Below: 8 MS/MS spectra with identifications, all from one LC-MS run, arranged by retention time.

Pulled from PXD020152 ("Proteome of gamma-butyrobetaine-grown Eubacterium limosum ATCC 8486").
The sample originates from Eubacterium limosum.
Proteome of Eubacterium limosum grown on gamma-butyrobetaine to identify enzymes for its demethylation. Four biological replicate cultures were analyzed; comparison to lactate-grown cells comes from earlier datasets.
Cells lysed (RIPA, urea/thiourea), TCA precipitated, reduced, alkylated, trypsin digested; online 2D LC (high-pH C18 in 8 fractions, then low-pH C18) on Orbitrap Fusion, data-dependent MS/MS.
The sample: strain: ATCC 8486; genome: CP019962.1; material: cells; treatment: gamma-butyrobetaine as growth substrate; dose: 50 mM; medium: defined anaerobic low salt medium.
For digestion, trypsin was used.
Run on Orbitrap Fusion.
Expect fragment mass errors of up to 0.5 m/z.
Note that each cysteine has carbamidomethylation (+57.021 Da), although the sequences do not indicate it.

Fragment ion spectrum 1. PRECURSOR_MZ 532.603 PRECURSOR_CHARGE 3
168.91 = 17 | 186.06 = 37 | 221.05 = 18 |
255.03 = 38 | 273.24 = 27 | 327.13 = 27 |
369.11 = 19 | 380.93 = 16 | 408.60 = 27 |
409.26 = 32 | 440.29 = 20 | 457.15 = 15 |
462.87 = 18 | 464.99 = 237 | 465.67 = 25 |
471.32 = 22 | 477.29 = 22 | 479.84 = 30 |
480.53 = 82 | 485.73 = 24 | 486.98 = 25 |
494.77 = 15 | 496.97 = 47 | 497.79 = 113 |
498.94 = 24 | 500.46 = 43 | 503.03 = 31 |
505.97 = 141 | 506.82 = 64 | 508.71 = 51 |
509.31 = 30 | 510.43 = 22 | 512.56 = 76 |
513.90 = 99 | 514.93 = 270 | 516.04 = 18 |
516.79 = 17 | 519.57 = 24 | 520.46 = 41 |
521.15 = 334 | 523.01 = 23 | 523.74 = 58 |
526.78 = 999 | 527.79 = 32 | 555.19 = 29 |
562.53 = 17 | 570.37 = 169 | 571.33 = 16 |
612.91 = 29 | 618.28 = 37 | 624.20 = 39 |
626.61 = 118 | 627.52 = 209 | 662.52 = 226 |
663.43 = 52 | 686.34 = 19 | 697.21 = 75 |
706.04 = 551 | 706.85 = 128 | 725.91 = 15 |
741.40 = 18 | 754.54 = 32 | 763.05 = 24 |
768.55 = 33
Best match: ANSAIVHGGYAEAHAK
Assignment confidence: strong, 90%
Alternatives: none
Fragment assignments: y5 (555.19), y11^2+ (570.37), y13^2+ (662.52), y14^2+ (706.04), y15^2+ (763.05), b2 (186.06), b3 (273.24), b10^2+ (485.73), b4-NH3 (327.13), y10^2+ or b11^2+ (521.15), y12^2+ or y6 (626.61), p-H2O^3+ (526.78)

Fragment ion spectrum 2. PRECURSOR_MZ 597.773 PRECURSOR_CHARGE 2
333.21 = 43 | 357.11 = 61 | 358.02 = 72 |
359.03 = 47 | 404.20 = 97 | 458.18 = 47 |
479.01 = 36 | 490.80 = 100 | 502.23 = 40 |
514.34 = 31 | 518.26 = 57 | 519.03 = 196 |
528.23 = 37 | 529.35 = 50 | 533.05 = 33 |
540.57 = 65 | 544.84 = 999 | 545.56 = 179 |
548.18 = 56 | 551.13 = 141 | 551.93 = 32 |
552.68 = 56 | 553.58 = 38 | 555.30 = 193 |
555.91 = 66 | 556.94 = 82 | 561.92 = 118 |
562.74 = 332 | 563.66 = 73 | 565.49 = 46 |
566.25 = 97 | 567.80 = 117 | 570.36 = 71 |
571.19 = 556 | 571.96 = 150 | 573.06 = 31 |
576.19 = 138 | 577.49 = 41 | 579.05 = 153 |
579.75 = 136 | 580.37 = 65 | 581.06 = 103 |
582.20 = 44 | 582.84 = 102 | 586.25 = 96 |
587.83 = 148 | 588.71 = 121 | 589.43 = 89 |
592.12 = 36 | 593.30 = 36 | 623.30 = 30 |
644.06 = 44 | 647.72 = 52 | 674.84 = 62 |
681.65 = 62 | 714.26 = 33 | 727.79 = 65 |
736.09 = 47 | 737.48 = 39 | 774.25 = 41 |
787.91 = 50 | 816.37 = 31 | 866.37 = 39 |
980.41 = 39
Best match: VDNEDAFATGR
Assignment confidence: strong, 90%
Alternatives: none
Fragment assignments: y3 (333.21), y4 (404.20), y5 (551.13), y7 (737.48), y8 (866.37), y9 (980.41), y9^2+ (490.80), b4 (458.18), b5-H2O (555.30), b7-NH3 (774.25)

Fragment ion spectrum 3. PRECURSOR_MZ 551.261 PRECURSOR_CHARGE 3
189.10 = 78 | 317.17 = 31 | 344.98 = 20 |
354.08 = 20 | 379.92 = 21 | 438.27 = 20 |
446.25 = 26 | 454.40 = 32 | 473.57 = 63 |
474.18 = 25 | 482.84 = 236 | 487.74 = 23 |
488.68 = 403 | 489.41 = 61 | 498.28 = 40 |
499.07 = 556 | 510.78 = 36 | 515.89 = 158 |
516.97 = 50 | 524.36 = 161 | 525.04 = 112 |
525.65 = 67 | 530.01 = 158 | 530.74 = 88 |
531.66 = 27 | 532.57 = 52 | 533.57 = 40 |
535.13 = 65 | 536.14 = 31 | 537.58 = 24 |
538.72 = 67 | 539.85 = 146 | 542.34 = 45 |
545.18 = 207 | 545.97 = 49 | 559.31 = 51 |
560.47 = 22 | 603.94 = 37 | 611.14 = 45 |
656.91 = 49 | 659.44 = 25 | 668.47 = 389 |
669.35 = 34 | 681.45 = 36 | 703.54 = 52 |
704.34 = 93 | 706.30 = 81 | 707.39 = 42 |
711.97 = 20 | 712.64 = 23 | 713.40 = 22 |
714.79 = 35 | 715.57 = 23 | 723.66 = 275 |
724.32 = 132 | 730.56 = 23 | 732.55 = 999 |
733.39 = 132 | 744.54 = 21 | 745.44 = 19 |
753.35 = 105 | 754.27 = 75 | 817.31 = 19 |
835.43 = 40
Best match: GMQDKQEEM(ox)LEAVK
Assignment confidence: very strong, 99%
Alternatives: none
Fragment assignments: y4 (446.25), y5 (559.31), y6 (706.30), y7 (835.43), y8^2+ (482.84), y12^2+ (732.55), y12^3+ (488.68), b2 (189.10), b7 (817.31), b10^2+ (603.94), b13^2+ (753.35), y11^2+ or b11^2+ (668.47), y5 isotope (560.47), y6 isotope (707.39)

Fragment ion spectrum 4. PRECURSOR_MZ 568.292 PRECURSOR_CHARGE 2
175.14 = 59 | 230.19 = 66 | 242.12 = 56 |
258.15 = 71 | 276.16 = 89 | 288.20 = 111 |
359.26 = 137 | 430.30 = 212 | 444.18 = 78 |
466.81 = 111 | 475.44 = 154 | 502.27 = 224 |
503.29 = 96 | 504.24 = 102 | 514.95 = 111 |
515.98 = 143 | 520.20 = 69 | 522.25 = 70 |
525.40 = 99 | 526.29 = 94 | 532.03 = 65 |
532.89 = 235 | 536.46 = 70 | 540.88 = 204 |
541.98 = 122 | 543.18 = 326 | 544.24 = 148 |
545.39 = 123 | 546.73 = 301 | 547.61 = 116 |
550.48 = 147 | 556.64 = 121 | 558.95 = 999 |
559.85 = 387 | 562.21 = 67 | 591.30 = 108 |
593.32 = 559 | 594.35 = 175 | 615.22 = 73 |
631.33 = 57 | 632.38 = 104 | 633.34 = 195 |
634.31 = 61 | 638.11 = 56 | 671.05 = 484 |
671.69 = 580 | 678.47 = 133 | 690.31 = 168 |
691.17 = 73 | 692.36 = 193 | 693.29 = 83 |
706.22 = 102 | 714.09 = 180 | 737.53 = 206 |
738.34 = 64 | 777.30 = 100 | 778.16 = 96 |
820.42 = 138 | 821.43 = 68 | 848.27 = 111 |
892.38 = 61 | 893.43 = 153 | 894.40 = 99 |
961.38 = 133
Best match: ADEQVYAAIR
Assignment confidence: very strong, 99%
Alternatives: none
Fragment assignments: y1 (175.14), y2 (288.20), y3 (359.26), y4 (430.30), y5 (593.32), y6 (692.36), y7 (820.42), y8^2+ (475.44), y9^2+ (532.89), b4 (444.18), b5 (543.18), b6 (706.22), b7 (777.30), b8 (848.27), b9 (961.38), p-H2O^2+ (558.95), b5 isotope (544.24), y5 isotope (594.35), y6 isotope (693.29), y7 isotope (821.43)

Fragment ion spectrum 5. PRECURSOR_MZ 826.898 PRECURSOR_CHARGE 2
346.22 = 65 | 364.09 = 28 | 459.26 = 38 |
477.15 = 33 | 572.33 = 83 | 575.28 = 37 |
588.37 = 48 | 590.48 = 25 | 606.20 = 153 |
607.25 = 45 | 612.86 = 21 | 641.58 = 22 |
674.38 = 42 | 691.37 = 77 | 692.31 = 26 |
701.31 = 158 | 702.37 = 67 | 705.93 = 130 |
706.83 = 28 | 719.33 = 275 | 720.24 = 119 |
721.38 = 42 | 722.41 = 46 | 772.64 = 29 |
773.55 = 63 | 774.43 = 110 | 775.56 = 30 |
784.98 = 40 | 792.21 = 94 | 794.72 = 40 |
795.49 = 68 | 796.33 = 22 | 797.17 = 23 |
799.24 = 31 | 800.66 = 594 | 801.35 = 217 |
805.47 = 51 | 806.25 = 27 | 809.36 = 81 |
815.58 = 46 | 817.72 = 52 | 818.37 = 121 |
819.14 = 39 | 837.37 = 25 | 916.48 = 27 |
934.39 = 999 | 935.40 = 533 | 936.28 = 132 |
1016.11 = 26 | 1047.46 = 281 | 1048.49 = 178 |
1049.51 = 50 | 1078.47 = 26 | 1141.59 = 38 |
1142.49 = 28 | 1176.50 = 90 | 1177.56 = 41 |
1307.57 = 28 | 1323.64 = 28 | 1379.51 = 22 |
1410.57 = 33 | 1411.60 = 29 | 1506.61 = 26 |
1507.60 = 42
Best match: IESFELPDM(ox)TQAQK
Assignment confidence: very strong, 99%
Alternatives: none
Fragment assignments: y3 (346.22), y5 (575.28), y6 (722.41), y7 (837.37), y8 (934.39), y9 (1047.46), y10 (1176.50), y11 (1323.64), y12 (1410.57), y12^2+ (705.93), b4 (477.15), b5 (606.20), b6 (719.33), b9 (1078.47), b11 (1307.57), b13 (1506.61), b4-H2O (459.26), b5-H2O (588.37), b6-H2O (701.31), a6 (691.37), b5 isotope (607.25), b6-H2O isotope (702.37), b6 isotope (720.24), y8 isotope (935.40), y9 isotope (1048.49), y10 isotope (1177.56), y12 isotope (1411.60)

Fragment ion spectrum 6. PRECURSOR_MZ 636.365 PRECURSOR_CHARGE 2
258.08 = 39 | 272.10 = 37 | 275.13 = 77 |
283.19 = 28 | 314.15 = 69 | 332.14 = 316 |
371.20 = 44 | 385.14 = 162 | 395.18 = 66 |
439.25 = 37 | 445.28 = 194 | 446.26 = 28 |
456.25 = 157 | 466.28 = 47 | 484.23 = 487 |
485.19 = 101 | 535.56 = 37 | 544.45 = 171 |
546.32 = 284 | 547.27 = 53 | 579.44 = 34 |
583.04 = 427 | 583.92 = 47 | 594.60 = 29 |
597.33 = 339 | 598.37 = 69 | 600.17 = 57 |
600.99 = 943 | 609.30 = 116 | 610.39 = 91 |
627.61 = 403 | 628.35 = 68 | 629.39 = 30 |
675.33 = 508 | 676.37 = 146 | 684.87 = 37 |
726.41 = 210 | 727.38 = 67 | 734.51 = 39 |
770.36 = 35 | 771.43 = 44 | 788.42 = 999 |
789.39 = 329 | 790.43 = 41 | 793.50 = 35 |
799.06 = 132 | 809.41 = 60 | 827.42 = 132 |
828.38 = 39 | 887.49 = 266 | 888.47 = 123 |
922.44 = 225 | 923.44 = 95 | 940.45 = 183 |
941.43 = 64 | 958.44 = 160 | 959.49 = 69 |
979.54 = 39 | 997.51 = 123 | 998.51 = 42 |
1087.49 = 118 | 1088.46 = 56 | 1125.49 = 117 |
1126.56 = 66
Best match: LAEAVIETIGQK
Assignment confidence: very strong, 99%
Alternatives: none
Fragment assignments: y2 (275.13), y3 (332.14), y4 (445.28), y5 (546.32), y6 (675.33), y7 (788.42), y8 (887.49), y9 (958.44), y10 (1087.49), y10^2+ (544.45), b4 (385.14), b5 (484.23), b6 (597.33), b7 (726.41), b8 (827.42), b9 (940.45), b10 (997.51), b11 (1125.49), y2-NH3 (258.08), y7-H2O (770.36), y7-NH3 (771.43), b5-H2O (466.28), b6-H2O (579.44), b8-H2O (809.41), b9-H2O (922.44), b10-H2O (979.54), a5 (456.25), p-H2O^2+ (627.61), y4 isotope (446.26), b5 isotope (485.19), y5 isotope (547.27), b6 isotope (598.37), y6 isotope (676.37), b7 isotope (727.38), y7 isotope (789.39), b8 isotope (828.38), y8 isotope (888.47), b9-H2O isotope (923.44), y9 isotope (959.49), b10 isotope (998.51), y10 isotope (1088.46), b11 isotope (1126.56)

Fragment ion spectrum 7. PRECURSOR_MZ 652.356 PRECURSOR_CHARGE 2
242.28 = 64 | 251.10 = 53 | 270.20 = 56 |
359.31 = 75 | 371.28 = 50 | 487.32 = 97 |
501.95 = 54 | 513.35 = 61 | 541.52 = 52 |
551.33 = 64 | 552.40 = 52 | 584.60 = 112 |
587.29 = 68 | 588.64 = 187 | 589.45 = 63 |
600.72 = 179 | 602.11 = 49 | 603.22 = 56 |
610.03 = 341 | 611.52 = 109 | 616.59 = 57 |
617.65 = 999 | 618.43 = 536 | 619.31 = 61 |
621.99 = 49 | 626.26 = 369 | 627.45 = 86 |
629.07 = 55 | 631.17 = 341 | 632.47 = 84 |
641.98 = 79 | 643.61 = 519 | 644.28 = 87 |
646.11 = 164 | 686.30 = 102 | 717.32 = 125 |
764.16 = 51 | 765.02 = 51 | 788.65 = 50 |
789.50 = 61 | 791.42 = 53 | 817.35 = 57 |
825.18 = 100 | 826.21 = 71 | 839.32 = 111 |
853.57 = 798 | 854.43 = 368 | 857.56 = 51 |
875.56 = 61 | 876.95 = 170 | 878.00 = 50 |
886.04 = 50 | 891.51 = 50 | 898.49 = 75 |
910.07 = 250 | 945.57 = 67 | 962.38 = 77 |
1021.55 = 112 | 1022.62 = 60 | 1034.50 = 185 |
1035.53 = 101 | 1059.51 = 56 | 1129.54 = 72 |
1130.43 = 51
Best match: VLESSAVMQLAR
Assignment confidence: very strong, 99%
Alternatives: none
Fragment assignments: y4 (487.32), y6 (717.32), y8 (875.56), y9 (962.38), b6 (587.29), b7 (686.30), b8 (817.35), b11 (1129.54), y8-H2O (857.56), p-H2O^2+ (643.61), p-NH3^2+ (644.28), b11 isotope (1130.43)

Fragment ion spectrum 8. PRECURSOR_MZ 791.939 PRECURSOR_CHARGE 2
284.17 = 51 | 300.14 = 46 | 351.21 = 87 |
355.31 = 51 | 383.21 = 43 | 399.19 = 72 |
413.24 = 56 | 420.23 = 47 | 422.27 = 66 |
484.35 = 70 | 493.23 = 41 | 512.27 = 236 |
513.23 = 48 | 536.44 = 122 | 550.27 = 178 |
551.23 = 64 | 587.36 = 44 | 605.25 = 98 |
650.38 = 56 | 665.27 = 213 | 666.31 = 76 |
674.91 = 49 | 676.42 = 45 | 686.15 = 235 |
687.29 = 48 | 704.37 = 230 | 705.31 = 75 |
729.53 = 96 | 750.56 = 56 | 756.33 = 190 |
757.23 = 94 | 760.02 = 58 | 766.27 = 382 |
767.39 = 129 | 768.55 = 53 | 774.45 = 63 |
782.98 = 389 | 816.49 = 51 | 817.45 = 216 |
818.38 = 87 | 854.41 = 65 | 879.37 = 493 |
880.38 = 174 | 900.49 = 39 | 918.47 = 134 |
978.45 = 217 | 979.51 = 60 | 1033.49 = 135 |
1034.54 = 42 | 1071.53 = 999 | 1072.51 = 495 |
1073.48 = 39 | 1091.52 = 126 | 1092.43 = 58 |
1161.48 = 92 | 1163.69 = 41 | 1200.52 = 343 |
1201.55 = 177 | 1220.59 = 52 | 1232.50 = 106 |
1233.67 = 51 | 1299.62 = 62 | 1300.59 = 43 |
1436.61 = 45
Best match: VIAVEPTGSPVLSEGK
Assignment confidence: very strong, 99%
Alternatives: none
Fragment assignments: y4 (420.23), y7 (729.53), y8 (816.49), y11 (1071.53), y11^2+ (536.44), y12 (1200.52), y13 (1299.62), y13^2+ (650.38), y14^2+ (686.15), b3 (284.17), b4 (383.21), b5 (512.27), b9 (854.41), b12 (1163.69), b15 (1436.61), a4 (355.31), a5 (484.35), p-H2O^2+ (782.98), b5 isotope (513.23), y11 isotope (1072.51), y12 isotope (1201.55), y13 isotope (1300.59)